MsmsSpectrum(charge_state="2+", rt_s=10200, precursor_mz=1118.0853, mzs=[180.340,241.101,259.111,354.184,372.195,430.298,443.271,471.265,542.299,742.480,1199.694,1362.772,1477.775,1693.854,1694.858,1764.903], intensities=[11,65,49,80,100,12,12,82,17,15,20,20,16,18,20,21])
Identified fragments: y_4 at 430.30; y_7 at 742.48; y_12 at 1199.69; y_13 at 1362.77; y_14 at 1477.78; y_16 at 1693.85; y_17 at 1764.90; b_2 at 259.11; b_3 at 372.20; b_4 at 471.27; b_5 at 542.30; b_2-H2O at 241.10; b_3-H2O at 354.18; a_4 at 443.27; y_16 M+1 at 1694.86
Match: [Delta:H(2)C(2)]-MTLVASEDYGDTLAAIQGLLK
Certainty: 40%
Precursor neutral mass: 2234.156 Da

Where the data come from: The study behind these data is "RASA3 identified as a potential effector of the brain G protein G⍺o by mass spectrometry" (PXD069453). Origin (species): Mus musculus. Sample details: material: whole brain lysate immunoprecipitate; treatment: anti-Gαo IP, GDP; dose: 100 µM nucleotide; extract: gel plug in-gel tryptic digest. The peptides result from digestion with trypsin. The mass spectrometer used for acquisition was Q Exactive Plus.